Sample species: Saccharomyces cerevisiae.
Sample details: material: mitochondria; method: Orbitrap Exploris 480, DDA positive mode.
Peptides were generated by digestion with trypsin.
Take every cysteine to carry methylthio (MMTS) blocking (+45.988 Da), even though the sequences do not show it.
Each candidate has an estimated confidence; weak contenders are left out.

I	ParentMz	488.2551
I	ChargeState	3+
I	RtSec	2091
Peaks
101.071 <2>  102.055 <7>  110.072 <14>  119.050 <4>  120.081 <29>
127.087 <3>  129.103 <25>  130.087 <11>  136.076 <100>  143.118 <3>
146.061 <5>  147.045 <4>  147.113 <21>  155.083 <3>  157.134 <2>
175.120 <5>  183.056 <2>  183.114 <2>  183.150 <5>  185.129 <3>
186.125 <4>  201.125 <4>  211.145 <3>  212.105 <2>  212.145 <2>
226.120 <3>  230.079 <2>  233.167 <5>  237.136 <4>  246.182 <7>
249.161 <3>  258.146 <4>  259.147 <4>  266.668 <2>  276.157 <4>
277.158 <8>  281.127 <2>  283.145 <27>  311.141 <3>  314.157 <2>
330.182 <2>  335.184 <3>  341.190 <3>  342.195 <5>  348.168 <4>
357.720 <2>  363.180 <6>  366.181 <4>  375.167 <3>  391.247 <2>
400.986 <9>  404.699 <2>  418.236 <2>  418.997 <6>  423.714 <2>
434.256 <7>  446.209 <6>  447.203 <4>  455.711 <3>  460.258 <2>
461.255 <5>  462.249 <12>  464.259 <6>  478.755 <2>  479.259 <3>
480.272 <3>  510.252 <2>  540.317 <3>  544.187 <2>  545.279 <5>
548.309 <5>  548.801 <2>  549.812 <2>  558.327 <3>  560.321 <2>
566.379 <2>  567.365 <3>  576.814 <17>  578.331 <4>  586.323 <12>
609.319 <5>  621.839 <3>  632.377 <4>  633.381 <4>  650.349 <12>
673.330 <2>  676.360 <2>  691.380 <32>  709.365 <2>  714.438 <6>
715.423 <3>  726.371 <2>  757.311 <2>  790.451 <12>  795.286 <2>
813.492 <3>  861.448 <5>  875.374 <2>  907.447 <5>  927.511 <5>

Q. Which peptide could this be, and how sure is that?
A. YFGPAHVPNYAVK
Estimated probability: 0.99

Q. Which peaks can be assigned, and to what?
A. Imm-Y (136.076), y6 (691.380), Imm-F (120.081), a2 (283.145), y1-H2O (129.103), y1 (147.113), y11 2+ (576.814), Imm-H (110.072), y7 (790.451), y12 2+ (650.349), y1-NH3 (130.087), y2 (246.182), int PNYA (446.209), int GPAH (363.180), y8 2+ (464.259), y8 (927.511), y10 2+ (548.309), int HV (237.136), b4-H2O (447.203), int GP-CO (127.087), int GP (155.083), b2 (311.141), int PNY (375.167), int GPA (226.120), int PN (212.105)

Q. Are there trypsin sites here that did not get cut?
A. Zero.

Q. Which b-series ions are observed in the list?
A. b2.

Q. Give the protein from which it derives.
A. Dehydrodolichyl diphosphate synthase complex subunit NUS1 (NUS1, Q12063), residues 221 to 233.